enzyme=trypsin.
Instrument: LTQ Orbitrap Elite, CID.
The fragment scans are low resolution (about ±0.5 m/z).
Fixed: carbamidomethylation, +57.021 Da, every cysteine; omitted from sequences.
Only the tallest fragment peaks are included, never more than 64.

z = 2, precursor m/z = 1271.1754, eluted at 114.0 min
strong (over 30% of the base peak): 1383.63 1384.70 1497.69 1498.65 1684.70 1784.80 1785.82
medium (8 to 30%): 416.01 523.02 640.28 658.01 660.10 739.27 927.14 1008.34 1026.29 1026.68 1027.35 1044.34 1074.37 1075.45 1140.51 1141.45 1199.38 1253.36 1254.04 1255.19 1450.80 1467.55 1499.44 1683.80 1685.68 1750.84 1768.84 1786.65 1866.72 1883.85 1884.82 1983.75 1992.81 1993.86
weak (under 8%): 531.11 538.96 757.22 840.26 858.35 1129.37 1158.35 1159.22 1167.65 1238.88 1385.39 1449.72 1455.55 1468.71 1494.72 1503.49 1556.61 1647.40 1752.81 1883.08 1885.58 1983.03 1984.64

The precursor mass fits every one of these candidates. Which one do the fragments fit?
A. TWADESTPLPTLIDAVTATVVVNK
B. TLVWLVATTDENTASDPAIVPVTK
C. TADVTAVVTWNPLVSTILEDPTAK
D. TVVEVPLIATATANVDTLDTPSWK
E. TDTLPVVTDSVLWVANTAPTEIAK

C fits best.

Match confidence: 99%
Peak identities: y14 at 1497.69 | y14 isotope at 1498.65 | y13 at 1383.63 | y13 isotope at 1384.70 | y15 isotope at 1684.70 | y16 at 1784.80 | y17 at 1883.85 | y15 at 1683.80 | y10 at 1074.37 | y17 isotope at 1884.82 | b10-18 at 1026.29 | y10 isotope at 1075.45 | b14 at 1467.55 | b7-18 at 640.28 | b17 at 1768.84 | b11-18 at 1140.51 | y6 at 660.10 | b8-18 at 739.27 | b17-18 at 1750.84 | y4 at 416.01 | b10 at 1044.34 | b11 at 1158.35 | b9 at 858.35 | b8 at 757.22 | b14-18 at 1449.72 | b9-18 at 840.26 | b14 isotope at 1468.71 | b11 isotope at 1159.22